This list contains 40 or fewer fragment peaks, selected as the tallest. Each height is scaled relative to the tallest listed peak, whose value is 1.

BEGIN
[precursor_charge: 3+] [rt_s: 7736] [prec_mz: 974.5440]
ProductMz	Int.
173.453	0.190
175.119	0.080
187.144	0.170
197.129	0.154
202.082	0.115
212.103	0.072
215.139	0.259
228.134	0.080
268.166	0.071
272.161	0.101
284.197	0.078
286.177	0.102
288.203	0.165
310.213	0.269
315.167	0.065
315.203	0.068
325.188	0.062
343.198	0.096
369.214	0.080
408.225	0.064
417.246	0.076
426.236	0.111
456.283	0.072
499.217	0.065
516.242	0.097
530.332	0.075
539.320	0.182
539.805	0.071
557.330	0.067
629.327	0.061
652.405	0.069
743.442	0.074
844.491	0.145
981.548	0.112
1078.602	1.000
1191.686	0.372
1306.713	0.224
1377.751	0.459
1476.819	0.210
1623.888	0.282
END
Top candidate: LTIATGILSNSNIFVADLPHTNVLEIR, probability 98%
Elemental formula: C131H217N35O40
Precursor mass error: +2.7 ppm
Bond coverage: 16 of 26
Observed mass: 2920.610 Da
Order not fixed by the main ion series: L1-T2, I3-G6, I7-I13
Fragment ions: y9 at 1078.602, y12 at 1377.751, y10 at 1191.686, y14 at 1623.888, b3-18 at 310.213, b2 at 215.139, y11 at 1306.713, y13 at 1476.819, b6-18 at 539.320, a2 at 187.144, y2 at 288.203, b2-18 at 197.129, y7 at 844.491, internal SN at 202.082, y8 at 981.548, internal TIA at 286.177, internal TGI at 272.161, internal IATG at 343.198, y1 at 175.119, internal NI at 228.134, internal GIL at 284.197, y3 at 417.246, y4 at 530.332, y6 at 743.442, internal TIA-18 at 268.166, y9^2 at 539.805, b7-18 at 652.405, y5^2 at 315.203, b6 at 557.330, internal LSN at 315.167

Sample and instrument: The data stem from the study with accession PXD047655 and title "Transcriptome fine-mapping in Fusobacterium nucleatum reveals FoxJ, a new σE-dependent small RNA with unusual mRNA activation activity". Sample source (organism): Fusobacterium nucleatum subsp. nucleatum ATCC 23726. Sample conditions: strain: ATCC 23726; material: cells; genome: NZ_CP028109.1. The digesting enzyme was trypsin. Note that the data were acquired on Orbitrap Fusion with HCD fragmentation.